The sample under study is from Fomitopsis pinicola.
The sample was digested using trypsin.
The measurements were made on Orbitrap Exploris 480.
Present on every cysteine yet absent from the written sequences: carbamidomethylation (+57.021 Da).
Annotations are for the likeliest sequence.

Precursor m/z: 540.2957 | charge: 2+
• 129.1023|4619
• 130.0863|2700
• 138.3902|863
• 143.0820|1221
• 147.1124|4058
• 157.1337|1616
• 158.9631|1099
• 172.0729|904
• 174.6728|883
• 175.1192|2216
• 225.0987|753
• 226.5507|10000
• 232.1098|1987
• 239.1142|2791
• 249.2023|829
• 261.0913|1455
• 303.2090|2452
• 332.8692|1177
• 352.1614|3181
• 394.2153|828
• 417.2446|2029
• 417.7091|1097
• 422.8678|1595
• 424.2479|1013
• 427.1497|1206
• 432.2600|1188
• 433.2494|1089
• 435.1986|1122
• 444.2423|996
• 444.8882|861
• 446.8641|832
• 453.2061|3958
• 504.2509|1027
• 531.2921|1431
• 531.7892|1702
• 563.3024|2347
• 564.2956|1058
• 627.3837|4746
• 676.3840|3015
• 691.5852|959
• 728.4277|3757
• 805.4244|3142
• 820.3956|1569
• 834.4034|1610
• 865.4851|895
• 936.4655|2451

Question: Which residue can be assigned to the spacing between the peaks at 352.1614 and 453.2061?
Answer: A difference of 101.0447 is observed; it matches threonine (T), residue mass 101.0477.

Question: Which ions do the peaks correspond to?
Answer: {"147.1124": "y1+ +K", "417.2446": "y4+ +NGV", "627.3837": "y6+ +PI", "728.4277": "y7+ +T", "865.4851": "y8+ +H", "433.2494": "y8++", "352.1614": "b3+ +[Acetyl]-ATH", "453.2061": "b4+ +T", "834.4034": "b8+", "417.7091": "b8++", "129.1023": "y1-H2O+", "130.0863": "y1-NH3+", "424.2479": "y8-H2O++", "435.1986": "b4-H2O+", "531.2921": "precursor-H2O++", "531.7892": "precursor-NH3++"}

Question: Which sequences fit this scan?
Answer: {"[Acetyl]-ATHTPINGVK": "near certain, 99%"}

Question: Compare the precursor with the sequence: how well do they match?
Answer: theoretical_mz=540.2958; error=-0.2 ppm.

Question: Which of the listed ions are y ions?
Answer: y1, y4, y6, y7 and y8.

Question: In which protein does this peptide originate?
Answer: Pkinase-domain-containing protein (DAEQUDRAFT_729977, A0A165N9U8, Daedalea quercina), residues 2 to 11; it is shared, with other genes numbering 1.

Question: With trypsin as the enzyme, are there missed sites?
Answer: Count: 0.